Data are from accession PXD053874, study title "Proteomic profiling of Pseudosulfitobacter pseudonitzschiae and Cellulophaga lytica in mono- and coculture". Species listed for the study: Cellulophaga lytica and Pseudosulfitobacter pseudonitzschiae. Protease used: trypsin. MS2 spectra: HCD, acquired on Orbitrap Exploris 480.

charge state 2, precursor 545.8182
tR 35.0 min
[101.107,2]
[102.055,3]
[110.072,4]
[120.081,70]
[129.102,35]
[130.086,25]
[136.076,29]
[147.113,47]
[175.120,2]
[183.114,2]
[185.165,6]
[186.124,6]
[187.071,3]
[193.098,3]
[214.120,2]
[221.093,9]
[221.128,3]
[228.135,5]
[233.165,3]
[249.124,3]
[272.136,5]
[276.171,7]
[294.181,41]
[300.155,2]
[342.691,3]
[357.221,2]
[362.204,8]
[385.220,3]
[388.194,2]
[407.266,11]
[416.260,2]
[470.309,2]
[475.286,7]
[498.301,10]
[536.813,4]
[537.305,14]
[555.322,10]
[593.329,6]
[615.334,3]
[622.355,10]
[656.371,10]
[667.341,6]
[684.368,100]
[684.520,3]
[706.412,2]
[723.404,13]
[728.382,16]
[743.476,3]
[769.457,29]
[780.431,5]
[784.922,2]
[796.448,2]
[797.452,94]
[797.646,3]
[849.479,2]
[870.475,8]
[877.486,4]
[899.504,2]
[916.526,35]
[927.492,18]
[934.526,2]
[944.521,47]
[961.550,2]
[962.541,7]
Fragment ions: y1 +K (147.11); y2 +F (294.18); y3 +L (407.27); y5 +GE (593.33); y6 +L (706.41); y8 +DI (934.53); b2 +RD (272.14); b3 +I (385.22); b4 +L (498.30); b5 +G (555.32); b6 +E (684.37); b6^2 (342.69); b7 +L (797.45); b8 +F (944.52); y1-18 (129.10); y1-17 (130.09); y2-18 (276.17); b6-17 (667.34); b7-17 (780.43); b8-17 (927.49); a3 (357.22); a4 (470.31); a6 (656.37); a7 (769.46); a8 (916.53); parent-18^2 (536.81); parent-17^2 (537.31); internal GE (187.07); internal LGE (300.16); immonium K (101.11); immonium E (102.06); immonium F (120.08)
Match: RDILGELFK
Est. probability: 99%
Modified residues: none; Molecular formula: C50H83N13O14; Precursor error: +3.3 ppm; Matched intensity: 79%; Bond coverage: 8 of 8; From protein: alpha-L-fucosidase (Celly_0442, F0R9F5); Taxon: Cellulophaga lytica; Observed mass: 1089.622 Da
Likely also present: YGFTFLNTK, 2+, precursor 545.78. Ions: b2 (221.09); y3 (362.20); y4 (475.29); y5 (622.36); y6 (723.40); y7 (870.48)